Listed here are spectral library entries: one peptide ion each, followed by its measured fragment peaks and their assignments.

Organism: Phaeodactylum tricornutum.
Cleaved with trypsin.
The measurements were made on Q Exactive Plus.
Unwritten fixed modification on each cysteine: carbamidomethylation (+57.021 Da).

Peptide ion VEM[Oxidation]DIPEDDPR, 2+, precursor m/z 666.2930
```text
272.171	10000 (y2)
728.319	3110 (y6)
129.102	2771
136.075	2639
175.119	2451 (y1)
110.071	2345
836.429	1967
590.306	1406
491.180	1360 (b4)
884.953	1318
376.152	1277 (b3)
263.069	1241
201.123	1225 (a2)
590.638	1204
101.071	1082
212.102	1008
147.112	950
787.904	926
989.525	912
102.055	875 (immonium E)
229.117	843 (b2)
374.100	828 (internal EM[Oxidation]D-H2O)
120.081	786
289.161	687
230.113	648
130.086	630
171.112	612
204.135	611
737.375	606
115.087	585
143.117	547
672.859	536
457.156	519 (internal PEDD)
876.449	488
141.102	479
956.445	465
252.107	454
167.081	430
584.297	414
558.292	406
459.189	400
269.123	394
112.087	393 (immonium R-NH3)
392.112	387 (internal EM[Oxidation]D)
197.128	386
169.097	380
211.107	378 (b2-H2O)
199.107	376
173.091	361
155.081	358
255.144	352 (y2-NH3)
223.108	351
786.385	350
576.268	349
213.087	334
158.092	330 (y1-NH3)
169.134	321
785.382	310
129.065	218
126.055	217
215.138	217
633.842	213
173.128	212
557.956	208
```
Estimated probability: 0.99

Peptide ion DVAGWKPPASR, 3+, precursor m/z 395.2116
```text
187.107	10000 (a2)
527.293	8091 (y5)
129.102	8013
159.091	3853 (immonium W)
86.097	3765
84.081	2637 (immonium K-NH3)
120.081	1664
215.102	1602 (b2)
175.119	1481 (y1)
173.128	1410
430.240	1299 (y4)
142.086	1115
110.071	1097
127.087	1010
264.150	970 (y5²⁺)
136.076	869
655.387	861 (y6)
298.154	857
589.366	853
169.097	739 (internal PA)
84.045	673
147.113	506
143.118	483 (internal VA-CO)
88.040	471 (a1)
201.123	471
130.086	455
244.108	435 (internal GW)
371.191	421
509.284	409 (y5-H2O)
101.071	409 (internal AG-CO)
510.271	405 (y5-NH3)
476.285	396
170.060	378
132.081	377
315.181	345 (y3-H2O)
485.266	339 (y9²⁺)
102.055	335
328.198	330 (y6²⁺)
216.113	309 (internal GW-CO)
204.133	300
370.207	284
158.091	278 (y1-NH3)
315.144	277 (internal AGW)
112.087	259 (immonium R-NH3)
141.102	257 (internal PA-CO)
467.261	254
322.186	251
115.087	227
197.128	216
129.066	216 (internal AG)
614.293	211
130.065	203
183.149	194
451.229	193
170.081	192
262.151	189 (y2)
167.093	187
413.215	185 (y4-NH3)
141.065	169
333.188	166 (y3)
254.151	164
133.043	159
171.113	154 (internal VA)
449.748	151 (y8²⁺)
```
Estimated probability: 0.99